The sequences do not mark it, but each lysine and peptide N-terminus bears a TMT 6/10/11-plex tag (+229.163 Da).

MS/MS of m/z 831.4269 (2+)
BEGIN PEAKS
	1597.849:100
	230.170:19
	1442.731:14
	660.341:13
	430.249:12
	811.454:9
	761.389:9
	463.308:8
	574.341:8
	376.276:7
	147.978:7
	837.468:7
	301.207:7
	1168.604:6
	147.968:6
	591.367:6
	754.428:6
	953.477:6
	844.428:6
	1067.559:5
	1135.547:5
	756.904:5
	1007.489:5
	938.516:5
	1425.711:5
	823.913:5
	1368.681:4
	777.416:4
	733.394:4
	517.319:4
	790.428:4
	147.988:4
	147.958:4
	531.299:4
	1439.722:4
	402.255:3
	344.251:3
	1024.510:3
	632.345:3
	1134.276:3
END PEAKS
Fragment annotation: cleaved tag 230.170, b1 301.207, y1 376.276, a2 402.255, b2 430.249, y2 463.308, b3 531.299, y3-NH3 574.341, y3 591.367, a4 632.345, b4 660.341, a5 733.394, y4 754.428, b5 761.389, y5-CH4SO 837.468, b6-CH4SO 844.428, y6-CH4SO 938.516, b7-CH4SO 1007.489, y7-CH4SO 1067.559, b8-CH4SO 1135.547, y8-CH4SO 1168.604
Interpretation: AETETM[+15.9949]YQSK (secure, 99%)
Mods: oxidation on M6
Monoisotopic mass: 1660.8384 Da
Precursor error: +0.5 ppm
Species: Canis lupus
Precursor neutral mass: 1660.839 Da
Order taken from the database: none

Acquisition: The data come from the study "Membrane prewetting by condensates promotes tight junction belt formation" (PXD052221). This one is from Canis lupus familiaris. Enzymatic digestion was performed using trypsin. MS/MS acquired on Orbitrap Fusion Lumos.